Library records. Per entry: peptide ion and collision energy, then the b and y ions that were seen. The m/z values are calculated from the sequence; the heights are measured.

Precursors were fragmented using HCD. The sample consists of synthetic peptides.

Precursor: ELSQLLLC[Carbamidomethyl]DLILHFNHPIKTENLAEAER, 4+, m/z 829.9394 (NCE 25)
175.119 5 y1
243.134 23 b2
330.166 4 b3
375.199 3 y3
458.225 10 b4
504.241 3 y4
571.309 13 b5
575.278 4 y5
580.799 4 y10++
635.990 4 y16+++
673.685 4 y17+++
684.393 7 b6
685.867 15 y12++
688.362 2 y6
711.380 5 y18+++
749.074 6 y19+++
754.397 5 y13++
787.417 11 y20+++
797.477 2 b7
802.405 7 y7
811.418 5 y14++
840.760 62 y21+++
878.455 96 y22+++
884.952 9 y15++
905.482 2 b15++
916.150 100 y23+++
931.448 4 y8
953.482 25 y16++
957.507 3 b8
974.011 2 b16++
981.520 2 b25+++
996.531 9 y25+++
1010.024 19 y17++
1025.541 40 y26+++
1032.496 7 y9
1066.566 10 y18++
1072.534 2 b9
1123.108 6 y19++
1160.591 5 y10
1180.621 7 y20++
1260.637 8 y21++
1317.179 7 y22++
1370.727 3 y12
1371.736 1 b23++
1373.721 2 y23++

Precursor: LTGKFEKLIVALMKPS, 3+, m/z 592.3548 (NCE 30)
106.050 2 y1
203.103 100 y2
215.139 30 b2
288.165 4 y5++
331.198 27 y3
400.255 5 b4
402.734 5 b7++
429.760 2 y8++
459.276 42 b8++
462.238 27 y4
486.302 2 y9++
515.818 30 b9++
547.324 5 b5
550.349 2 y10++
565.353 11 b10++
575.322 37 y5
600.871 13 b11++
646.359 75 y6
657.413 6 b12++
676.366 15 b6
688.405 7 y12++
722.933 4 b13++
745.428 54 y7
780.963 13 y14++
786.981 3 b14++
804.461 24 b7
831.487 10 y15++
858.512 13 y8
917.545 38 b8
971.596 4 y9
1030.630 8 b9
1099.691 7 y10
1129.698 2 b10
1200.735 5 b11
1313.819 4 b12
1444.860 3 b13

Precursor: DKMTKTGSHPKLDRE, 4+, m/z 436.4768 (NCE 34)
148.060 11 y1
210.098 1 y3++
244.129 16 b2
266.640 1 y4++
302.660 2 b5++
304.162 15 y2
329.496 1 b9+++
330.687 8 y5++
353.184 2 b6++
375.170 11 b3
379.214 100 y6++
380.532 6 y10+++
404.545 2 b11+++
419.188 13 y3
423.230 8 y11+++
442.240 2 b12+++
447.743 12 y7++
456.913 7 y12+++
476.217 11 b4
491.259 7 y8++
493.740 9 b9++
500.593 24 y13+++
519.770 53 y9++
532.273 60 y4
542.266 1 b10++
570.294 85 y10++
604.312 7 b5
606.314 2 b11++
634.341 12 y11++
660.367 24 y5
684.865 9 y12++
750.385 1 y13++
757.420 42 y6

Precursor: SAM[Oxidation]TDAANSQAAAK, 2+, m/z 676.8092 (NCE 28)
147.113 13 y1
159.076 10 b2
218.150 19 y2
289.187 12 y3
306.112 25 b3
360.224 16 y4
407.159 12 b4
522.186 26 b5
575.315 21 y6
593.224 14 b6
597.775 81 y12++
689.358 46 y7
760.395 74 y8
831.432 75 y9
946.459 60 y10
1047.506 100 y11

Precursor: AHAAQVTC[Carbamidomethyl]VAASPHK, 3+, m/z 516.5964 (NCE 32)
147.113 5 y1
209.103 31 b2
240.122 5 b5++
270.150 3 y5++
280.140 14 b3
284.172 14 y2
289.656 8 b6++
305.669 10 y6++
340.180 20 b7++
351.178 11 b4
355.203 4 y7++
381.224 51 y3
420.195 6 b8++
435.219 6 y8++
468.257 19 y4
469.729 2 b9++
479.236 58 b5
485.742 4 y9++
539.294 40 y5
578.305 46 b6
610.331 100 y6
670.343 2 y13++
679.352 12 b7
709.399 47 y7
839.383 22 b8
869.430 36 y8
938.451 4 b9
970.477 18 y9
1009.488 2 b10
1069.546 4 y10

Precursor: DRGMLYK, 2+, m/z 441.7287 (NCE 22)
147.113 72 y1
310.176 21 y2
384.215 36 y6++
573.281 50 b5
736.345 100 b6

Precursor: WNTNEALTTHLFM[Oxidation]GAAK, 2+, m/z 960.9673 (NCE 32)
147.113 28 y1
218.150 32 y2
301.130 66 b2
346.208 42 y4
402.177 27 b3
493.244 26 y5
640.312 46 y6
645.263 11 b5
716.300 11 b6
753.396 30 y7
760.382 9 y14++
810.906 39 y15++
829.384 6 b7
867.928 8 y16++
890.455 53 y8
991.503 49 y9
1092.551 100 y10
1205.635 62 y11
1276.672 48 y12
1281.622 7 b11
1405.714 22 y13
1519.757 8 y14

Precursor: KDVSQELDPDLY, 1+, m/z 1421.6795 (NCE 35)
182.081 1 y1
244.129 10 b2
295.165 3 y2
343.198 20 b3
430.230 8 b4
507.245 13 y4
558.288 12 b5
622.272 2 y5
687.331 27 b6
735.356 1 y6
800.415 26 b7
915.442 100 b8
1012.495 1 b9
1127.521 9 b10
1240.606 6 b11